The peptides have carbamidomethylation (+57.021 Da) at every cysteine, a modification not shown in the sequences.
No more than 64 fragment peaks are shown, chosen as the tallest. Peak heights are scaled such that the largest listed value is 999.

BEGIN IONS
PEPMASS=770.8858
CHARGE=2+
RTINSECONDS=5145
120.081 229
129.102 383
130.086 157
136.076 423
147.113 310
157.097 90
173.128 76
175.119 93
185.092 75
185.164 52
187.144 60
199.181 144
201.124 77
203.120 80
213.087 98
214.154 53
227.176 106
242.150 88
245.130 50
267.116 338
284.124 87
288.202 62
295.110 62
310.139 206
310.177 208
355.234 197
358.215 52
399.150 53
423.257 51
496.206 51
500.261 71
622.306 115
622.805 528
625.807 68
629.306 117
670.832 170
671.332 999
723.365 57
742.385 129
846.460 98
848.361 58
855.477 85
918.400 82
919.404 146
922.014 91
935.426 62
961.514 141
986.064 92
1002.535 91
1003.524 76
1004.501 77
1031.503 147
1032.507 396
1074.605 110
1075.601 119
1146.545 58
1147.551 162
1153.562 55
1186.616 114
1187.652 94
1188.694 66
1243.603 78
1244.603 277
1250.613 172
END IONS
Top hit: LSPPN(deam)ADFGFALYK
Posterior probability: 0.30
Fragment annotation: 120.081 imm. F; 129.102 y_1-H2O; 130.086 y_1-NH3; 136.076 imm. Y; 147.113 y_1; 173.128 a_2; 201.124 b_2; 284.124 int(PN(deam)A); 310.139 int(PPN(deam)); 310.177 y_2; 399.150 int(PN(deam)AD); 423.257 y_3; 496.206 int(PPN(deam)AD); 622.306 y_11^2+; 670.832 y_12^2+; 1146.545 y_10; 1243.603 y_11

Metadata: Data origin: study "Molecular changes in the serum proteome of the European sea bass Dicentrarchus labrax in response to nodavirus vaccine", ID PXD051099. The material is from Dicentrarchus labrax. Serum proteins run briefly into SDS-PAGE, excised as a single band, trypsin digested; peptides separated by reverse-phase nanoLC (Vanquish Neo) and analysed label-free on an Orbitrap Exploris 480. Sample details: material: blood serum. Digestion enzyme: trypsin. Instrument | Orbitrap Exploris 480.